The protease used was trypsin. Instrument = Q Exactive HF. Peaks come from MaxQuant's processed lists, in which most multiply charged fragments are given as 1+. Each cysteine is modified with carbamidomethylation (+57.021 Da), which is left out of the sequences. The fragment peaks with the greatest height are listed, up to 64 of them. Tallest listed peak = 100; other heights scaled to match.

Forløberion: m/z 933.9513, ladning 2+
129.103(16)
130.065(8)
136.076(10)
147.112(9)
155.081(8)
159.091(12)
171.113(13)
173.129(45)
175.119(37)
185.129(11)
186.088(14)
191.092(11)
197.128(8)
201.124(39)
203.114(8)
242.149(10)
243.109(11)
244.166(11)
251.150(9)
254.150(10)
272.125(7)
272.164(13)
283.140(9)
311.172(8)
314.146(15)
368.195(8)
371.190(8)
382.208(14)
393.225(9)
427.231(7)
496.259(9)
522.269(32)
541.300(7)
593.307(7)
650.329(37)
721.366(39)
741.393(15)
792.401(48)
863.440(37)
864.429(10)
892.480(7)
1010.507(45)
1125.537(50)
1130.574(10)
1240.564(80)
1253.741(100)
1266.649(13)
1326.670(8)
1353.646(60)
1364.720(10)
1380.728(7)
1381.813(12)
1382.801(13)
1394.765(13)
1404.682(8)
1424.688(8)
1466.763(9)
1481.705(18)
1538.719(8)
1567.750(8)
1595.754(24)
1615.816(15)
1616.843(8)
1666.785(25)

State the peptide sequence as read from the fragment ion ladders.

Precursor m/z 933.9513 at 2+ works out to 1865.888 Da neutral mass.

From the C-terminus, the y series, with water plus one proton (19.018) as its origin:
y1 175.119: +156.101 = R
y3 393.225: +218.106 = a mass that would fit A + F
y4 522.269: +129.044 = E
y5 593.307: +71.038 = A
y6 650.329: +57.022 = G
y7 721.366: +71.037 = A
y8 792.401: +71.035 = A
y9 863.440: +71.039 = A
y10 1010.507: +147.067 = F
y11 1125.537: +115.030 = D
y12 1240.564: +115.027 = D
y13 1353.646: +113.082 = L/I
y14 1481.705: +128.059 = Q
y15 1538.719: +57.014 = G
y16 1595.754: +57.035 = G
y17 1666.785: +71.031 = A
MH+ minus the last y ion: 200.11 = a mass that would fit L/I + S, or T + V

b-ion ladder, read starting at the N-terminus, from a single proton (1.007):
b2 201.124: +200.117 = a mass that would fit L/I + S, or T + V
b3 272.164: +71.040 = A

Sequence with mass gaps: [200.117 Da]AGGQLDDFAAAGAE[218.106 Da]R. Leu and Ile weigh the same, so both are written L.

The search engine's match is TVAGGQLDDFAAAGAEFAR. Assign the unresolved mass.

- TV: calculated 200.116, observed 200.117
- FA: calculated 218.106, observed 218.106
Total: 1865.891 Da calculated, 1865.888 Da from the precursor.

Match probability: 99%
Identified fragments: 171.113: VA internal; 173.129: a2; 175.119: y1; 186.088: GQ internal; 201.124: b2; 242.149: QL internal; 243.109: GGQ internal; 244.166: a3; 254.150: b3-H2O; 272.164: b3; 311.172: b4-H2O; 314.146: AGGQ internal; 368.195: b5-H2O; 393.225: y3; 522.269: y4; 593.307: y5; 650.329: y6; 721.366: y7; 792.401: y8; 863.440: y9; 1010.507: y10; 1125.537: y11; 1240.564: y12; 1353.646: y13; 1481.705: y14; 1538.719: y15; 1595.754: y16; 1666.785: y17